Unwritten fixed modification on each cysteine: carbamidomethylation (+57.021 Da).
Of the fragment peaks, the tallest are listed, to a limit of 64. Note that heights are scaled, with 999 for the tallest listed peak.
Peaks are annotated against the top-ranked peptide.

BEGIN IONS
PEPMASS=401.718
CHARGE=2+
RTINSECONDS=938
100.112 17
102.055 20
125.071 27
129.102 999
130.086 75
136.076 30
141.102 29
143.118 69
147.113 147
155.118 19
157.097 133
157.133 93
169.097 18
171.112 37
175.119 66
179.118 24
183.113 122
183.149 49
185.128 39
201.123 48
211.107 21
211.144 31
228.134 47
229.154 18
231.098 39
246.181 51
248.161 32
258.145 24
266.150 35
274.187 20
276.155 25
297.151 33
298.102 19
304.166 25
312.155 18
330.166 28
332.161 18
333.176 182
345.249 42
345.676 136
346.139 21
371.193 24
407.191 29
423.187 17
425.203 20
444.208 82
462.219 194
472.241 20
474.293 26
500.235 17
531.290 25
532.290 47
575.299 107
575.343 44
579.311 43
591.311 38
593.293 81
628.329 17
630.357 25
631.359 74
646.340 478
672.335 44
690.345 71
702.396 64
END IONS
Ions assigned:
- y(1), 147.113
- y(2), 276.155
- y(3), 333.176
- y(4), 462.219
- y(5), 575.299
- y(6), 646.340
- b(2), 157.097
- b(3), 228.134
- y(1)-17, 130.086
- y(2)-18, 258.145
- y(4)-18, 444.208
- y(6)-18, 628.329
- a(2), 129.102
- internal VA-28, 143.118
- internal AL-28, 157.133
- internal VA, 171.112
- internal AL, 185.128
- internal ALEG, 371.193
- imm E, 102.055
Possible peptides:
- GVALEGEK (confident, 99%)
Modified residues: none; Calculated monoisotopic mass: 801.4232 Da; Cleavages seen: 6 of 7; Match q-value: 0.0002; Measured neutral mass: 801.421 Da; Order taken from the database: G1-V2

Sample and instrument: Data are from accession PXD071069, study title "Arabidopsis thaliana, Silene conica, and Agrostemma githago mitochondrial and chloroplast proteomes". Recorded for this sample: organism: Arabidopsis thaliana; strain: Col-0; material: purified chloroplasts from rosette leaves; time: about 9 weeks after sowing; medium: potting mix, short day (10 h light); extract: PreOmics iST lysis, S-trap tryptic digest. Proteolysis was carried out with trypsin. Fragmentation was carried out by HCD, with Q Exactive HF as the instrument.